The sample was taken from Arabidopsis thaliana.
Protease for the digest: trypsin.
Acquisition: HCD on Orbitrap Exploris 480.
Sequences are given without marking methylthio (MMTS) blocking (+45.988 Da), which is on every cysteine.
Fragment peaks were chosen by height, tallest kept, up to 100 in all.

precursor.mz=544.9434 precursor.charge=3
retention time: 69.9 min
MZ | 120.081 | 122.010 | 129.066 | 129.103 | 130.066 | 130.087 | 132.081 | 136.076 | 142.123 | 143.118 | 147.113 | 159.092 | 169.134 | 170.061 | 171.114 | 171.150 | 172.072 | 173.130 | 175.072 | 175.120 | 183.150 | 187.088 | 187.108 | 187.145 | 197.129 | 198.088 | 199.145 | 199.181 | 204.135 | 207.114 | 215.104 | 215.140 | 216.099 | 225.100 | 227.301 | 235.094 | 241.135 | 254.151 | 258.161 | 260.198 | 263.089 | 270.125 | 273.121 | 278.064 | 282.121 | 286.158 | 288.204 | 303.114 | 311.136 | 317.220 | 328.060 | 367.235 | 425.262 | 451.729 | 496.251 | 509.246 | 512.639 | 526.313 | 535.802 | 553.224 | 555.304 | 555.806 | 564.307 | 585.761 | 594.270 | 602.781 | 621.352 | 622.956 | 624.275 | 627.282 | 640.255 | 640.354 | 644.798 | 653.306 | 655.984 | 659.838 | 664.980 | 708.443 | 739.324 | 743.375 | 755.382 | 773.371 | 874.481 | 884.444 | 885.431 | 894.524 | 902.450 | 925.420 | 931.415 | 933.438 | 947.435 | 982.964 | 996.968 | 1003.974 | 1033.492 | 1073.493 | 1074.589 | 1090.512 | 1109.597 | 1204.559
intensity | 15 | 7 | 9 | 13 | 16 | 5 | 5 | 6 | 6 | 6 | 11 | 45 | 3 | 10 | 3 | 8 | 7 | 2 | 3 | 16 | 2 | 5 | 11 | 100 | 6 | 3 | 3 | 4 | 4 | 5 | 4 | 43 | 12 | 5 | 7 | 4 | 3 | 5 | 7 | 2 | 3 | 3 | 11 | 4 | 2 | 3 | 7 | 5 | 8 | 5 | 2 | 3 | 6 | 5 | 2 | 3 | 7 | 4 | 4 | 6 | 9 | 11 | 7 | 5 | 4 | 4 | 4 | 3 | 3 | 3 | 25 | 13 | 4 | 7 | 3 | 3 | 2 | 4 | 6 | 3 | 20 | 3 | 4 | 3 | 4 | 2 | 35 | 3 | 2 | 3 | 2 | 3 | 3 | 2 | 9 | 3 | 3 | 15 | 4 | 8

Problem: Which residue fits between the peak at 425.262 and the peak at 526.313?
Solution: gap=101.051; residue=threonine (T); residue mass=101.048

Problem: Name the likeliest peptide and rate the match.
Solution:
1) TLITNGMFDNTHIR | 0.99

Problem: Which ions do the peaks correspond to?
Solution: 175.120: y(1), 288.204: y(2), 425.262: y(3), 526.313: y(4), 640.354: y(5), 755.382: y(6), 902.450: y(7), 451.729: y(7)^2, 1033.492: y(8), 1090.512: y(9), 1204.559: y(10), 602.781: y(10)^2, 653.306: y(11)^2, 215.140: b(2), 884.444: y(7)-H2O, 885.431: y(7)-NH3, 1073.493: y(9)-NH3, 594.270: y(10)-NH3^2, 644.798: y(11)-NH3^2, 197.129: b(2)-H2O, 187.145: a(2), 172.072: internal NG, 198.088: internal TN-H2O, 216.099: internal TN, 273.121: internal TNG, 303.114: internal NGM, 120.081: immonium F

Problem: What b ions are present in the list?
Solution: b2.